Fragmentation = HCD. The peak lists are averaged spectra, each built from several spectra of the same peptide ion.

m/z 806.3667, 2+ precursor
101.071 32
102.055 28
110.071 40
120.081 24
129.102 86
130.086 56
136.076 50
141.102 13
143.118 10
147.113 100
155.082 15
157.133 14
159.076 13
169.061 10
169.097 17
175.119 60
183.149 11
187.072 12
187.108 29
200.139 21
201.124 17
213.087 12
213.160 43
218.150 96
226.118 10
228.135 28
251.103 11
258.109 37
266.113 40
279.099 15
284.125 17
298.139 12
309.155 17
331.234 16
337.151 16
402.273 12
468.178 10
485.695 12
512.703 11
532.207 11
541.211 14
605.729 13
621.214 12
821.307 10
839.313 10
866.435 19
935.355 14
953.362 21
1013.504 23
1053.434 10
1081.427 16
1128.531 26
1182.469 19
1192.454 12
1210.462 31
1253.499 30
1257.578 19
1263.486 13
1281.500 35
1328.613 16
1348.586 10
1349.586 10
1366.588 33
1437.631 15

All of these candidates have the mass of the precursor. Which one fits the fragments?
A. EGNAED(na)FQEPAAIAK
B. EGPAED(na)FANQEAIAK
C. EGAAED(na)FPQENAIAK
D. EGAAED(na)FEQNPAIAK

B

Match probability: 0.99
Annotated peaks: imm Q at 101.071 | a1+ at 102.055 | imm F at 120.081 | y1-H2O+ at 129.102 | y1-NH3+ at 130.086 | internal-PA-CO at 141.102 | y1+ at 147.113 | internal-GP at 155.082 | a2+ at 159.076 | b2-H2O+ at 169.061 | internal-PA at 169.097 | b2+ at 187.072 | y2-H2O+ at 200.139 | y2-NH3+ at 201.124 | y2+ at 218.150 | internal-GPA at 226.118 | internal-QE at 258.109 | b3-H2O+ at 266.113 | b3+ at 284.125 | internal-PAE at 298.139 | y3+ at 331.234 | b4-H2O+ at 337.151 | y4+ at 402.273 | b6+ at 621.214 | b8-H2O+ at 821.307 | b8+ at 839.313 | b9-H2O+ at 935.355 | b9+ at 953.362 | a10+ at 1053.434 | b10+ at 1081.427 | y10+ at 1128.531 | a11+ at 1182.469 | b11-H2O+ at 1192.454 | b11+ at 1210.462 | a12+ at 1253.499 | y11+ at 1257.578 | b12-H2O+ at 1263.486 | b12+ at 1281.500 | y12+ at 1328.613